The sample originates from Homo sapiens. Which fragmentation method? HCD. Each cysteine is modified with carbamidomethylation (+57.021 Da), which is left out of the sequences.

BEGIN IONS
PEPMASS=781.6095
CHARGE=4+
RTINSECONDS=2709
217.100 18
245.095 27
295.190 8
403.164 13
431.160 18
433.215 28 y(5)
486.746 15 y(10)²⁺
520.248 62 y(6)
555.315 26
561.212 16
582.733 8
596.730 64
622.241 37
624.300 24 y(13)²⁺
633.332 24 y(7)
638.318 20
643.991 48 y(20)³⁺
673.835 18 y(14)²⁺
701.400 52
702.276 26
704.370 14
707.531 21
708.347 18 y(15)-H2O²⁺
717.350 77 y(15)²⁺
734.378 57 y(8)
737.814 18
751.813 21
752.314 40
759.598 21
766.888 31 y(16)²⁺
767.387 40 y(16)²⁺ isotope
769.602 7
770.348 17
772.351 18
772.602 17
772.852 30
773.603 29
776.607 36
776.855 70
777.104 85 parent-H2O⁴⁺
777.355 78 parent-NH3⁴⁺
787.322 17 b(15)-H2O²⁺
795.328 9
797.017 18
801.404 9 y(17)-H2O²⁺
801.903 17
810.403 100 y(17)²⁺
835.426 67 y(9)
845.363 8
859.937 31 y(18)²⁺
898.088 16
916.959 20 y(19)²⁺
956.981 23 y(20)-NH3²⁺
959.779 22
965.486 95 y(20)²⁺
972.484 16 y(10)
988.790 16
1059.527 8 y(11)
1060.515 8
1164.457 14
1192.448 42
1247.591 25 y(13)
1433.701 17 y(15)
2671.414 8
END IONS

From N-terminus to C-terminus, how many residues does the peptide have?
A total of 31 residues.

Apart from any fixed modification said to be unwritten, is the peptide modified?
No modifications to list.

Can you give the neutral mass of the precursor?
3122.409 Da. Working: subtract the proton mass 1.00728 from the m/z, then multiply by 4.

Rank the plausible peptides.
GEESRMSGECAPNVSVSVSTSHTTISGGGSR - 0.99

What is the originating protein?
Keratin, type II cytoskeletal 1 (KRT1, P04264), residues 488 to 518.

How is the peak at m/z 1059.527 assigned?
The ion observed at m/z 1059.527 is y(11). It represents the last 11 residues (SHTTISGGGSR), charge 1+.

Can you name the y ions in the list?
y5, y6, y7, y8, y9, y10, y11, y13, y14, y15, y16, y17, y18, y19 and y20.

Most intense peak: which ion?
m/z 810.403 represents y(17)²⁺, namely the last 17 residues (SVSVSTSHTTISGGGSR), charge 2+.